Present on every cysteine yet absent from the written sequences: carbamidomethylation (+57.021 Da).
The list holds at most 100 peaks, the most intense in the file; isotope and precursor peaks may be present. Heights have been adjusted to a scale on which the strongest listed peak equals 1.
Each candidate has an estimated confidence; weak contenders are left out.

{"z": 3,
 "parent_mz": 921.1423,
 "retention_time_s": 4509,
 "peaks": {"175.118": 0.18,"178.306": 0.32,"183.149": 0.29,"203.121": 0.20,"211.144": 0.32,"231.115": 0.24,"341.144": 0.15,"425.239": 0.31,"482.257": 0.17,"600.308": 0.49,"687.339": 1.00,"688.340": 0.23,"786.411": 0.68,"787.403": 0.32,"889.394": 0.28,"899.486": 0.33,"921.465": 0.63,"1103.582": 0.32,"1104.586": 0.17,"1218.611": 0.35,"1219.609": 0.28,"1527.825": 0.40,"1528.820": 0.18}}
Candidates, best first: {"MVVSDIEDVFVPLVDGFLVSPQEAR": "probable"}
Modified residues: none
Termini: one end was not made by the enzyme
Residues the ladder does not order: M1-V2, V3-D8, V9-V11, P12-V14, G16-F17, P21-A24
Matched peaks: 175.118 y1 | 600.308 y5 | 687.339 y6 | 786.411 y7 | 899.486 y8 | 1103.582 y10 | 1218.611 y11 | 1527.825 y14 | 231.115 b2 | 889.394 b8 | 203.121 a2 | 183.149 internal-PL-CO | 211.144 internal-PL | 425.239 internal-PLVD | 482.257 internal-PLVDG | 688.340 y6 13C | 1104.586 y10 13C | 1219.609 y11 13C | 1528.820 y14 13C

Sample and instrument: Sample details: organism: Dichocoenia stokesii; material: coral nubbin (tissue with skeleton). The peptides result from digestion with trypsin. Acquisition was done on Orbitrap Fusion Lumos.